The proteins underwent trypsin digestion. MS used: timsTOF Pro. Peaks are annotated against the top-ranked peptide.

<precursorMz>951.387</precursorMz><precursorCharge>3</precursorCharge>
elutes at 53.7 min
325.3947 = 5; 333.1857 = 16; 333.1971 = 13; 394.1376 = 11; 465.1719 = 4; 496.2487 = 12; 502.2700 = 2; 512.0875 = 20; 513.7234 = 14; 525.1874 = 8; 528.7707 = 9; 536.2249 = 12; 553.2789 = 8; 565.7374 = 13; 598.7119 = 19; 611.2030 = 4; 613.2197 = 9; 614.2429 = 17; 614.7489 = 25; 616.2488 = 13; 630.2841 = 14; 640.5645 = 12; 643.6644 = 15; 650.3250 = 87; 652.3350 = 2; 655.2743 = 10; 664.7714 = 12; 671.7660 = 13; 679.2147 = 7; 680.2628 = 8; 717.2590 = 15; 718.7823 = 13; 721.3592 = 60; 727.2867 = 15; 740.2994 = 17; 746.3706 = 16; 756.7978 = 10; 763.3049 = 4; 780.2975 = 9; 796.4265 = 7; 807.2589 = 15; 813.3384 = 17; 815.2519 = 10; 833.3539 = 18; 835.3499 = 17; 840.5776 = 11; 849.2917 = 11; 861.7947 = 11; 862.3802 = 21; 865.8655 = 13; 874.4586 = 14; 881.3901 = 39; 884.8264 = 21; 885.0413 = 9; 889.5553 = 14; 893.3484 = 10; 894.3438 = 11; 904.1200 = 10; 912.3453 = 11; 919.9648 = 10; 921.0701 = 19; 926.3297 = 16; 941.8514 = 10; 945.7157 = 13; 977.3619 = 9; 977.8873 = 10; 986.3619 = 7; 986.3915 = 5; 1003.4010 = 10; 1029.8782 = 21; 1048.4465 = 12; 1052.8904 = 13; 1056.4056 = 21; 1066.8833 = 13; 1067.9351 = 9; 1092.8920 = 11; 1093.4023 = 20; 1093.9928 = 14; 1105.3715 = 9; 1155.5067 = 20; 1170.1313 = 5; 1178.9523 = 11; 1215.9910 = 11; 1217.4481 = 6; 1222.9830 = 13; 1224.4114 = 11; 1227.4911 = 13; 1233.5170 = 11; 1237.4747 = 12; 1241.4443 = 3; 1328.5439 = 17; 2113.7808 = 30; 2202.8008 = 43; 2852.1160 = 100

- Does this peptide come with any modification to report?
  Yes (carbamidomethylation on C5, carbamidomethylation on C15 and carbamidomethylation on C18).

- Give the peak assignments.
  2852.1160 parent, 650.3250 y_6, 721.3592 y_7, 2202.8008 b_19, 881.3901 y_8, 2113.7808 b_18-H2O, 614.7489 y_11^2+ iso1, 884.8264 b_15-NH3^2+, 1093.4023 b_19-NH3^2+, 614.2429 y_11^2+, 1328.5439 y_12, 813.3384 b_14^2+, 333.1857 y_3, 727.2867 b_12^2+, 718.7823 b_12-NH3^2+, 1227.4911 y_11, 945.7157 parent-NH3^3+, 664.7714 y_12^2+, 496.2487 y_4, 1092.8920 b_19-H2O^2+, 1178.9523 b_21^2+, 941.8514 b_16-H2O^2+, 893.3484 b_15^2+, 977.3619 b_17-H2O^2+, 553.2789 y_5, 986.3915 b_8, 611.2030 b_5

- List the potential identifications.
  FSDTC[+57.0215]FLDHDSQATC[+57.0215]DAC[+57.0215]APGYTGR
Assignment confidence: 99%

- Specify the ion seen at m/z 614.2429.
  For m/z 614.2429, the assignment is y_11^2+: the last 11 residues (CDACAPGYTGR), charge 2+.

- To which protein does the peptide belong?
  Heparan sulfate proteoglycan 2 (A0A8C7RIR1, Oncorhynchus mykiss), residues 736 to 760; it is shared, with other genes numbering 6.